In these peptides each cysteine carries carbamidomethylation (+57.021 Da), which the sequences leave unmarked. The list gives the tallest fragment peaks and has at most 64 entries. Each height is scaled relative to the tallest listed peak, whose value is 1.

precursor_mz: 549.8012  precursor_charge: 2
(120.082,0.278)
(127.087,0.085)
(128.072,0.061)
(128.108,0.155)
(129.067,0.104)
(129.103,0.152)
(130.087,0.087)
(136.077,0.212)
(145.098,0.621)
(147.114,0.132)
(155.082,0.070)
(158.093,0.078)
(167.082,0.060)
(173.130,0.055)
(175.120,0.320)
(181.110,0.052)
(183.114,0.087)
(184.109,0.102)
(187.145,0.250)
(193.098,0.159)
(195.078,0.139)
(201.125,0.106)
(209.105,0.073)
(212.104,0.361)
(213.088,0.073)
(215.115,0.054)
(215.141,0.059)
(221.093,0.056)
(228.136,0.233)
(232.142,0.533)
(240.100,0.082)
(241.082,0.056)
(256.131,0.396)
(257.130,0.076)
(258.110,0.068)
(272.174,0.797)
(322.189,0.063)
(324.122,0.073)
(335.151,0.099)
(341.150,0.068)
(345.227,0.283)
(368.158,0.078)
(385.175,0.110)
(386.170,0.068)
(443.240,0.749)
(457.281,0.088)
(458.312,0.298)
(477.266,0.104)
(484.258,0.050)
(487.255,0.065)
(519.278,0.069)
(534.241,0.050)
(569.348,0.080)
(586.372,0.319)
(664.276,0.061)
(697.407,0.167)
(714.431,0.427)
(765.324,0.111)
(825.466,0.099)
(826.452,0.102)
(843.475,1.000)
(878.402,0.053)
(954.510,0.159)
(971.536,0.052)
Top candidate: (+26)-TQEQQLIGR
Certainty: 85%
Lower-ranked matches: none in contention
Mods: an acetaldehyde adduct on the N-terminus
Observed mass: 1097.588 Da
Fragment annotation:
(120.082,0.278) (?)
(127.087,0.085) (?)
(128.072,0.061) (b1+)
(128.108,0.155) (?)
(129.067,0.104) (?)
(129.103,0.152) (?)
(130.087,0.087) (?)
(136.077,0.212) (?)
(145.098,0.621) (?)
(147.114,0.132) (?)
(155.082,0.070) (?)
(158.093,0.078) (y1-NH3+)
(167.082,0.060) (?)
(173.130,0.055) (?)
(175.120,0.320) (y1+)
(181.110,0.052) (?)
(183.114,0.087) (?)
(184.109,0.102) (?)
(187.145,0.250) (?)
(193.098,0.159) (?)
(195.078,0.139) (?)
(201.125,0.106) (?)
(209.105,0.073) (?)
(212.104,0.361) (?)
(213.088,0.073) (?)
(215.115,0.054) (y2-NH3+)
(215.141,0.059) (?)
(221.093,0.056) (?)
(228.136,0.233) (a2+)
(232.142,0.533) (y2+)
(240.100,0.082) (int(QE-H2O))
(241.082,0.056) (?)
(256.131,0.396) (b2+)
(257.130,0.076) (?)
(258.110,0.068) (int(QE))
(272.174,0.797) (?)
(322.189,0.063) (?)
(324.122,0.073) (?)
(335.151,0.099) (?)
(341.150,0.068) (?)
(345.227,0.283) (y3+)
(368.158,0.078) (int(QEQ-H2O))
(385.175,0.110) (b3+)
(386.170,0.068) (int(QEQ))
(443.240,0.749) (?)
(457.281,0.088) (?)
(458.312,0.298) (y4+)
(477.266,0.104) (y8-H2O++)
(484.258,0.050) (?)
(487.255,0.065) (?)
(519.278,0.069) (?)
(534.241,0.050) (?)
(569.348,0.080) (y5-NH3+)
(586.372,0.319) (y5+)
(664.276,0.061) (?)
(697.407,0.167) (y6-NH3+)
(714.431,0.427) (y6+)
(765.324,0.111) (?)
(825.466,0.099) (y7-H2O+)
(826.452,0.102) (y7-NH3+)
(843.475,1.000) (y7+)
(878.402,0.053) (?)
(954.510,0.159) (y8-NH3+)
(971.536,0.052) (y8+)

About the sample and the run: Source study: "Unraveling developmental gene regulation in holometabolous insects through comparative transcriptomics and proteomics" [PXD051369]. The origin of the sample is Bombyx mori. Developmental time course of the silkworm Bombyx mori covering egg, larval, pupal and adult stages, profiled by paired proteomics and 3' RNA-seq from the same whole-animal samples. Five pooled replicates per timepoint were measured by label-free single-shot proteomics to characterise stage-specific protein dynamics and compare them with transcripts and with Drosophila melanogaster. The sample: material: whole animal; time: egg, freshly laid (white); stage: egg. Enzymatic digestion was performed using trypsin. Acquisition: HCD on Orbitrap Exploris 480.